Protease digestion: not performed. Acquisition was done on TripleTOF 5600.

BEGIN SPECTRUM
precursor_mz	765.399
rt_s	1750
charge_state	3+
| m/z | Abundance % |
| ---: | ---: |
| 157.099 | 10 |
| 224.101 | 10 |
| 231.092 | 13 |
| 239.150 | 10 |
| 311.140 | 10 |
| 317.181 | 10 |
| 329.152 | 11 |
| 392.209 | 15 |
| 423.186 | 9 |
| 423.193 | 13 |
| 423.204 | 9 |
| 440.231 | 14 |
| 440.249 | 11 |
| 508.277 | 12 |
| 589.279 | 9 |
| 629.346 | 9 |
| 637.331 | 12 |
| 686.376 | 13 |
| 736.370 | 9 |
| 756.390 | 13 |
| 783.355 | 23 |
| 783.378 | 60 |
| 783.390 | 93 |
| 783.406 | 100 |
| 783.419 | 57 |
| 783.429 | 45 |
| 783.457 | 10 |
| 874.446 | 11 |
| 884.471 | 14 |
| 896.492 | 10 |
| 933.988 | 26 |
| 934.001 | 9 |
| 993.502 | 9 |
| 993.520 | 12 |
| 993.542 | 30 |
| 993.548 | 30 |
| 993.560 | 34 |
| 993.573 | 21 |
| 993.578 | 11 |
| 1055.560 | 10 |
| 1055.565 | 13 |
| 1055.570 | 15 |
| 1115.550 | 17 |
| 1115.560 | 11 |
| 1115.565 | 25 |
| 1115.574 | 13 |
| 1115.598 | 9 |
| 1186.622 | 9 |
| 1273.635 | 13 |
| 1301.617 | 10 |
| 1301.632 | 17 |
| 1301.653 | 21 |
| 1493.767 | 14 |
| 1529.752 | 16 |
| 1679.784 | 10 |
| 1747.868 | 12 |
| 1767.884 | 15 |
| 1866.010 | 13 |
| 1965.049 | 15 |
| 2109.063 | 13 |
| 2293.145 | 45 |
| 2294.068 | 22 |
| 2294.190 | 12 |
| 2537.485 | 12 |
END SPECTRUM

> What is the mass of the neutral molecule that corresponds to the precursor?
2293.175 Da, found by subtracting 1.00728 from the m/z and multiplying the difference by 3.

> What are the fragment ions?
783.41 y7, 993.54 y9, 933.99 y16^2, 1301.63 b12, 392.21 y7^2, 1767.88 y15, 1493.77 b14-H2O, 884.47 y15^2, 440.23 y8-NH3^2, 756.39 b14^2, 686.38 y6, 231.09 y2, 2294.19 p, 1115.56 b11, 329.15 b4, 440.25 internal PGSVV, 157.10 a2, 311.14 b4-H2O, 896.49 y8, 1055.56 y19^2, 224.10 b3-H2O, 629.35 y5

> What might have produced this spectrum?
SPGSVVFRNGNWPIPGERIPD - almost certain, 99%

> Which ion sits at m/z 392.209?
For m/z 392.209, the assignment is y7^2: the last 7 residues (PGERIPD), charge 2+.

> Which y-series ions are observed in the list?
y2, y5, y6, y7, y8, y9, y15, y16 and y19.

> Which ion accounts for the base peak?
m/z 783.406 is labelled y7, which refers to the last 7 residues (PGERIPD), charge 1+.